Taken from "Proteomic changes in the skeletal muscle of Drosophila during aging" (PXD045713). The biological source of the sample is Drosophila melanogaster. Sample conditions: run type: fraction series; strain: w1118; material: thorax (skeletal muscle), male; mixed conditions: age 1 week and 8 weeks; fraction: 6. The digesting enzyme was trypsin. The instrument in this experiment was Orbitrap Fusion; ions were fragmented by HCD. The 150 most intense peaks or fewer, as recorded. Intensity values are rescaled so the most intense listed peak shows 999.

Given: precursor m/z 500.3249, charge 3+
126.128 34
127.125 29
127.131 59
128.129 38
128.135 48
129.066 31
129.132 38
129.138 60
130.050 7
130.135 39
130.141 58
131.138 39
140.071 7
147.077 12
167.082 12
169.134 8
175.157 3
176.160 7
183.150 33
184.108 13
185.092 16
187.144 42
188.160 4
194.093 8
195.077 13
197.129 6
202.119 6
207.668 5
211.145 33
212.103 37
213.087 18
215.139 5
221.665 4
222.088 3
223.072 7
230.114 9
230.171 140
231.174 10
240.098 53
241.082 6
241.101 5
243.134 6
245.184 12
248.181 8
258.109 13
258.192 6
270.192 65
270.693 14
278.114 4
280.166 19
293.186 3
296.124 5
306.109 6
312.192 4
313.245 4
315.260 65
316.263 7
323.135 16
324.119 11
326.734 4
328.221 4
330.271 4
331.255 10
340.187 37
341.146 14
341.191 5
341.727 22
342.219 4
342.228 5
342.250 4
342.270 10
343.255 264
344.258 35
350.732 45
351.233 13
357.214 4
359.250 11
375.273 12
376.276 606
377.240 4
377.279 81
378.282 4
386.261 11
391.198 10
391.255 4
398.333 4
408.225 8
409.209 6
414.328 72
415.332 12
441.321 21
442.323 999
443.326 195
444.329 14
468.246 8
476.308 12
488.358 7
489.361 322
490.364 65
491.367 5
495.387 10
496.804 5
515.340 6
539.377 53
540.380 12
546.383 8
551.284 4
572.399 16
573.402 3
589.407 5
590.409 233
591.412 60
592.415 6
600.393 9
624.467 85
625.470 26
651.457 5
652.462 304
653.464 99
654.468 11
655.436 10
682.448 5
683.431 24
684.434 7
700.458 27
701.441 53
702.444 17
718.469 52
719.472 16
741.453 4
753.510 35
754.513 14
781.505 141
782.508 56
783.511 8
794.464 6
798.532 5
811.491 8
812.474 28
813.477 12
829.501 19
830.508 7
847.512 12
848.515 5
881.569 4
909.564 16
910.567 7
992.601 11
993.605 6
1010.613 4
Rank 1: (+229.16)-LVPLEQTIK(+229.16) (0.99)
PTMs: a TMT 6/10/11-plex tag on the N-terminus and a TMT 6/10/11-plex tag on K9
Calculated mass: 1497.9536 Da
Error: -0.5 ppm
Share of listed intensity explained: 88%
Cleavages seen: 8 of 8
Order taken from the database: none
Explained peaks: 376.28 = y1 +K(+229.16) | 489.36 = y2 +I | 245.18 = y2++ | 590.41 = y3 +T | 718.47 = y4 +Q | 847.51 = y5 +E | 343.26 = b1 +(+229.16)-L | 442.32 = b2 +V | 539.38 = b3 +P | 652.46 = b4 +L | 781.51 = b5 +E | 909.56 = b6 +Q | 1010.61 = b7 +T | 359.25 = y1-NH3 | 572.40 = y3-H2O | 700.46 = y4-H2O | 701.44 = y4-NH3 | 350.73 = y4-H2O++ | 829.50 = y5-H2O | 992.60 = b7-H2O | 315.26 = a1 | 414.33 = a2 | 624.47 = a4 | 753.51 = a5 | 881.57 = a6 | 169.13 = int(VP-CO) | 183.15 = int(PL-CO) | 187.14 = int(TI-CO) | 197.13 = int(VP) | 202.12 = int(QT-CO) | 211.15 = int(PL) | 212.10 = int(QT-H2O) | 215.14 = int(TI) | 230.11 = int(QT) | 240.10 = int(EQ-H2O) | 243.13 = int(LE) | 258.11 = int(EQ) | 340.19 = int(PLE) | 468.25 = int(PLEQ) | 230.17 = whole tag | 126.13 = reporter | 127.13 = reporter | 127.13 = reporter | 128.13 = reporter | 128.14 = reporter | 129.13 = reporter | 129.14 = reporter | 130.14 = reporter | 130.14 = reporter | 131.14 = reporter | 231.17 = whole tag isotope | 241.10 = int(EQ-H2O) isotope | 316.26 = a1 isotope | 341.19 = int(PLE) isotope | 344.26 = b1 isotope | 351.23 = y4-H2O++ isotope | 377.28 = y1 isotope | 378.28 = y1 2nd isotope | 415.33 = a2 isotope | 443.33 = b2 isotope | 444.33 = b2 2nd isotope | 490.36 = y2 isotope | 491.37 = y2 2nd isotope | 540.38 = b3 isotope | 573.40 = y3-H2O isotope | 591.41 = y3 isotope | 592.42 = y3 2nd isotope | 625.47 = a4 isotope | 653.46 = b4 isotope | 654.47 = b4 2nd isotope | 702.44 = y4-NH3 isotope | 719.47 = y4 isotope | 754.51 = a5 isotope | 782.51 = b5 isotope | 783.51 = b5 2nd isotope | 830.51 = y5-H2O isotope | 848.52 = y5 isotope | 910.57 = b6 isotope | 993.61 = b7-H2O isotope